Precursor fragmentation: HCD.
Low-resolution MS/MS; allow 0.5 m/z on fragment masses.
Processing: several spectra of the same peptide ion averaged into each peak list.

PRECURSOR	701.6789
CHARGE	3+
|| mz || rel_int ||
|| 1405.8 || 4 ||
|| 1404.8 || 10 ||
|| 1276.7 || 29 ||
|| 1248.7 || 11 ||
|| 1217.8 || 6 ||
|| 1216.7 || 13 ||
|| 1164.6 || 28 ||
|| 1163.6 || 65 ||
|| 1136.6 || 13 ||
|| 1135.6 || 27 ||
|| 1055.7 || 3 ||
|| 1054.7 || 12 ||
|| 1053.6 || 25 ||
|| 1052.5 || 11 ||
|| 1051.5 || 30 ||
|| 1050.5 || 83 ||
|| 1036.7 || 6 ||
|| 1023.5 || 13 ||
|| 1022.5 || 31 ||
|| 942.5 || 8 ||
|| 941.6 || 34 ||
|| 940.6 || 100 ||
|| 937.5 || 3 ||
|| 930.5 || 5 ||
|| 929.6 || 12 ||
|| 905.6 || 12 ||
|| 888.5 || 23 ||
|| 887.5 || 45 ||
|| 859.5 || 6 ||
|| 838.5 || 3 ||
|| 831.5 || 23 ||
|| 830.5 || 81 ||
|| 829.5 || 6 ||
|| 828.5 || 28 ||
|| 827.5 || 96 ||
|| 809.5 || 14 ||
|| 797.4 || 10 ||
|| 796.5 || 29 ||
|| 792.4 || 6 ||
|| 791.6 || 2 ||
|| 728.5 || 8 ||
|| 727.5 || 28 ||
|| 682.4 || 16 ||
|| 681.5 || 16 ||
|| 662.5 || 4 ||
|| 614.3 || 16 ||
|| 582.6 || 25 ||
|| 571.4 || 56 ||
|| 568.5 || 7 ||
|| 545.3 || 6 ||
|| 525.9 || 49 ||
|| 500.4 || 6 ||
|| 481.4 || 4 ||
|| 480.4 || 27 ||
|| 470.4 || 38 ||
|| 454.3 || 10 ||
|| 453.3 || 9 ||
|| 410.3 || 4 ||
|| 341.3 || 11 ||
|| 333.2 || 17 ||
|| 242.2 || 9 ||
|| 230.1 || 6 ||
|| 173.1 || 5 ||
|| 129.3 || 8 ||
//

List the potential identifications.
ARPEC(cam)LC(cam)YIIQQTHTGR
Estimated confidence: 99%

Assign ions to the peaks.
y3	333.2
y4-NH3	453.3
b4	454.3
y4	470.4
b8 2+	525.9
y5	571.4
b9 2+	582.6
b5	614.3
y6-H2O	681.5
y6-NH3	682.4
b6	727.5
b6 isotope	728.5
y7-H2O	809.5
y7	827.5
y7 isotope	828.5
a7	859.5
b7	887.5
b7 isotope	888.5
y15-H2O 2+	929.6
y8	940.6
y8 isotope	941.6
y9-NH3	1036.7
b8	1050.5
b8 isotope	1051.5
y9	1053.6
y9 isotope	1054.7
b9	1163.6
b9 isotope	1164.6
y10	1216.7
y10 isotope	1217.8
b10	1276.7
b11	1404.8
b11 isotope	1405.8

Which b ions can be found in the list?
b4, b5, b6, b7, b8, b9, b10 and b11.

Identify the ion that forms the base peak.
The peak at m/z 940.6 is y8: the last 8 residues (IQQTHTGR), charge 1+.